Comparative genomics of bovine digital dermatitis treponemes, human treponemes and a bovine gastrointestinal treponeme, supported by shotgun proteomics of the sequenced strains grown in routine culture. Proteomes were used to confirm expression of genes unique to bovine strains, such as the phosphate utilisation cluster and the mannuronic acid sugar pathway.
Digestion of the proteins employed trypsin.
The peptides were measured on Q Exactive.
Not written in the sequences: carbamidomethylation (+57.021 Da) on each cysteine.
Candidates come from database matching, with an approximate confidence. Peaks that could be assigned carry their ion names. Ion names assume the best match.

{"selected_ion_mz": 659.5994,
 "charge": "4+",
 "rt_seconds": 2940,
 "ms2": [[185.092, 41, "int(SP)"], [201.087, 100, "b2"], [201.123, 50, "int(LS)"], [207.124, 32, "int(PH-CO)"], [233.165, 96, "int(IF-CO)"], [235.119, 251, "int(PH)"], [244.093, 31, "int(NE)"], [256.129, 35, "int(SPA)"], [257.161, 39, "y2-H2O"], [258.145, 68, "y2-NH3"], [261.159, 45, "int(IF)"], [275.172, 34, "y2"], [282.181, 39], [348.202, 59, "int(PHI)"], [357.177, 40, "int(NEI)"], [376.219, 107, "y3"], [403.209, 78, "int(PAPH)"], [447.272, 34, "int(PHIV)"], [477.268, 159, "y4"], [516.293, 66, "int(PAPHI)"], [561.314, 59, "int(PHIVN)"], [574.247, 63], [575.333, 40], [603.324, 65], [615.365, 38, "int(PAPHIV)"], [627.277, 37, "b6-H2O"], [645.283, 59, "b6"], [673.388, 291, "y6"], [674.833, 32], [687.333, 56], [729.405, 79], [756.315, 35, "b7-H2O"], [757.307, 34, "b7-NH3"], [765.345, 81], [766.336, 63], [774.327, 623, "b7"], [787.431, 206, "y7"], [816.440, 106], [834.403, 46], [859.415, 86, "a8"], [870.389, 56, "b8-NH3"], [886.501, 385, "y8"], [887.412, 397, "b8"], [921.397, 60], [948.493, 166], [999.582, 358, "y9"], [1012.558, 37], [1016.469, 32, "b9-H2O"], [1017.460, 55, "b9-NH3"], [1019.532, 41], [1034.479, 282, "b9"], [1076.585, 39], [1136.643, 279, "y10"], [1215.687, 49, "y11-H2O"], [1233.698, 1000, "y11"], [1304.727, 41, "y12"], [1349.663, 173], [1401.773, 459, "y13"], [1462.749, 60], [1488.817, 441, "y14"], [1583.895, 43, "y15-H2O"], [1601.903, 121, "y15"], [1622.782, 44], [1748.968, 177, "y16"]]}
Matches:
* AESDKNEIFLSPAPHIVNPVTTQK (prob. 99%)
Modified residues: none | Formula: C117H187N31O38 | Calculated monoisotopic mass: 2634.3653 Da | Mass error: +1.2 ppm | Bonds covered: 17 of 23 | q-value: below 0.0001 | Protein match: Ion-translocating oxidoreductase complex subunit D (rnfD, A0A0B7GUH1) | Residues: 2-25 | Precursor neutral mass: 2634.368 Da | Order not shown by the fragments: A1-E2, S3-N6, P19-V20, Q23-K24